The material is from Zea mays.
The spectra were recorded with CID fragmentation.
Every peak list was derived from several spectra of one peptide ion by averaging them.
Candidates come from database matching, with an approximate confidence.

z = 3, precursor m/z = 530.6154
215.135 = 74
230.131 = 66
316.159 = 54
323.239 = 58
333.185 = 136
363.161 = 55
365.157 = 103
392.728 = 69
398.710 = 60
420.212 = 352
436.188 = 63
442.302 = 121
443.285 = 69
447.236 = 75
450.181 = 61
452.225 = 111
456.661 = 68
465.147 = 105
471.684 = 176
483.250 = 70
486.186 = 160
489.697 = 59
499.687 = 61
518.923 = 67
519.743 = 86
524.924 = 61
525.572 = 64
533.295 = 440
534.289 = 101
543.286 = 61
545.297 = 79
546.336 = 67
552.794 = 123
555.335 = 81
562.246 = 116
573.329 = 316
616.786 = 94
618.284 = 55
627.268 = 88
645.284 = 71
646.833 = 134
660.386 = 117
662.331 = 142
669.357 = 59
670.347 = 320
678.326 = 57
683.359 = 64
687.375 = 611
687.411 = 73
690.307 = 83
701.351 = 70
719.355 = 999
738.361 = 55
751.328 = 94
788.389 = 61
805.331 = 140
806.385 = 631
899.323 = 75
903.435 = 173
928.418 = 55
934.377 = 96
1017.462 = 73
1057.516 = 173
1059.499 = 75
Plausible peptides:
1. KVLTMNPSGELSSAR (almost certain)
Modifications: none
Chemical formula: C66H116N20O23S
Calculated monoisotopic mass: 1588.8243 Da
Share of listed intensity explained: 62%
Protein's organism: Zea mays
Matched peaks: 333.185 (y3) | 420.212 (y4) | 533.295 (y5) | 662.331 (y6) | 719.355 (y7) | 806.385 (y8) | 903.435 (y9) | 452.225 (y9^2) | 1017.462 (y10) | 442.302 (b4) | 573.329 (b5) | 687.375 (b6) | 1057.516 (b10) | 316.159 (y3-NH3) | 701.351 (y7-H2O) | 788.389 (y8-H2O) | 616.786 (y12-NH3^2) | 323.239 (b3-H2O) | 555.335 (b5-H2O) | 669.357 (b6-H2O) | 670.347 (b6-NH3) | 524.924 (precursor-NH3^3) | 215.135 (LT internal) | 534.289 (y5+i)